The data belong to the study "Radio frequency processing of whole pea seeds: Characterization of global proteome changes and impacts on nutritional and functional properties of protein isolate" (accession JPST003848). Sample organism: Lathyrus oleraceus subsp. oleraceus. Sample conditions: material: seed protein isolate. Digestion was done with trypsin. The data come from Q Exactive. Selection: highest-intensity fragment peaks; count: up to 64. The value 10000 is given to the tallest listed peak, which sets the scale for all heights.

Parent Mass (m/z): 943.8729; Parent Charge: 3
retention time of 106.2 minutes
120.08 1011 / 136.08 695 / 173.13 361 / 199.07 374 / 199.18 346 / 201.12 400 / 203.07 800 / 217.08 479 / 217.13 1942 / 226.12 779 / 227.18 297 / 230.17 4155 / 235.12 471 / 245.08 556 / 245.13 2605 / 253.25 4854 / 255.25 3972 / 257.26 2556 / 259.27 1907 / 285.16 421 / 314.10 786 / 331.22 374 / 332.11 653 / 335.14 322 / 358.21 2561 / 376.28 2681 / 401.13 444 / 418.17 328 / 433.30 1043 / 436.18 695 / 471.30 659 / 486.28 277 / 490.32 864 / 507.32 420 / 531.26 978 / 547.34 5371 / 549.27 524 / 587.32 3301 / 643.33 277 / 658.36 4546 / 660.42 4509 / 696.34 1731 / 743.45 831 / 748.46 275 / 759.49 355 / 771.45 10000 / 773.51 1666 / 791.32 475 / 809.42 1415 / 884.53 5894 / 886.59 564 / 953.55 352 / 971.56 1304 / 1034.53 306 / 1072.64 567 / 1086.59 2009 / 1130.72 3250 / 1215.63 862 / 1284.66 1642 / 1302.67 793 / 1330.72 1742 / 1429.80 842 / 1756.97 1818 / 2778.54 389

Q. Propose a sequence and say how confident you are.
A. (+229.16)-ELDALLSDESLANVPFLILGNK(+229.16) [0.99]

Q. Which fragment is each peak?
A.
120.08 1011 Imm-F / 136.08 695 unknown / 173.13 361 LS-CO internal / 199.07 374 ES-H2O internal / 199.18 346 LL-CO internal / 201.12 400 LS internal / 203.07 800 SD internal / 217.08 479 ES internal / 217.13 1942 PF-CO internal / 226.12 779 unknown / 227.18 297 LL internal / 230.17 4155 intact tag / 235.12 471 unknown / 245.08 556 DE internal / 245.13 2605 PF internal / 253.25 4854 unknown / 255.25 3972 unknown / 257.26 2556 unknown / 259.27 1907 unknown / 285.16 421 ANV internal / 314.10 786 SDE-H2O internal / 331.22 374 a1 / 332.11 653 SDE internal / 335.14 322 unknown / 358.21 2561 PFL internal / 376.28 2681 y1 / 401.13 444 unknown / 418.17 328 unknown / 433.30 1043 unknown / 436.18 695 unknown / 471.30 659 PFLI internal / 486.28 277 unknown / 490.32 864 y2 / 507.32 420 unknown / 531.26 978 unknown / 547.34 5371 y3 / 549.27 524 unknown / 587.32 3301 b3 / 643.33 277 unknown / 658.36 4546 b4 / 660.42 4509 y4 / 696.34 1731 unknown / 743.45 831 a5 / 748.46 275 unknown / 759.49 355 unknown / 771.45 10000 b5 / 773.51 1666 y5 / 791.32 475 unknown / 809.42 1415 unknown / 884.53 5894 b6 / 886.59 564 y6 / 953.55 352 b7-H2O / 971.56 1304 b7 / 1034.53 306 unknown / 1072.64 567 unknown / 1086.59 2009 b8 / 1130.72 3250 y8 / 1215.63 862 b9 / 1284.66 1642 b10-H2O / 1302.67 793 b10 / 1330.72 1742 unknown / 1429.80 842 unknown / 1756.97 1818 unknown / 2778.54 389 unknown

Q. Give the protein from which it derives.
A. small monomeric GTPase (KIW84_014398, A0A9D5BN18, Pisum sativum), residues 109 to 130.